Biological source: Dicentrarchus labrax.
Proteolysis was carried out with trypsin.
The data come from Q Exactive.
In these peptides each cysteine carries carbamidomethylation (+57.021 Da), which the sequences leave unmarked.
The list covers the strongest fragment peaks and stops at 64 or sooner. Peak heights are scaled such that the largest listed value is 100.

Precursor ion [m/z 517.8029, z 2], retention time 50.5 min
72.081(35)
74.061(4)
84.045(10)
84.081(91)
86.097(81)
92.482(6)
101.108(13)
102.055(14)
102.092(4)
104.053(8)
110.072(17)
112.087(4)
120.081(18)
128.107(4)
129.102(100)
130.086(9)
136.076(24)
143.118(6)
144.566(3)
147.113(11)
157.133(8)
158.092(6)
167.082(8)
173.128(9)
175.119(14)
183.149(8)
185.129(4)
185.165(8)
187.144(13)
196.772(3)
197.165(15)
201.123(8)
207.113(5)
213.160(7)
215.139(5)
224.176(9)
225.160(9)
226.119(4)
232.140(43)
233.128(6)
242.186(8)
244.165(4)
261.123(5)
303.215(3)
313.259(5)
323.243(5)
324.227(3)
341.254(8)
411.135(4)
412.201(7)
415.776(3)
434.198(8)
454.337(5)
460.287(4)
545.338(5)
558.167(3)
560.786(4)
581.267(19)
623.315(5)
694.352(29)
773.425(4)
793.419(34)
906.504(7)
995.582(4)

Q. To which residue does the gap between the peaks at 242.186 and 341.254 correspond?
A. Delta = 99.068; match: valine (V) (residue mass 99.068).

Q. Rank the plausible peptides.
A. KLVLFSDGR (0.99)

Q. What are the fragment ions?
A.
imm(V)	72.081
imm(K-NH3)	84.081
imm(L/I)	86.097
a1	101.108
imm(R-NH3)	112.087
imm(F)	120.081
y1-NH3	158.092
y1	175.119
int LV-CO	185.165
int LV	213.160
b2-H2O	224.176
b2-NH3	225.160
y2	232.140
b2	242.186
a3	313.259
b3-H2O	323.243
b3-NH3	324.227
b3	341.254
y4	434.198
b4	454.337
y5	581.267
y6	694.352
y7	793.419
y8	906.504

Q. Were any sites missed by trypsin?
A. Total missed: 1 (after K1).

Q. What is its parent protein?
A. VWFA domain-containing protein (col6a1, A0A8P4GLQ6), residues 920 to 928.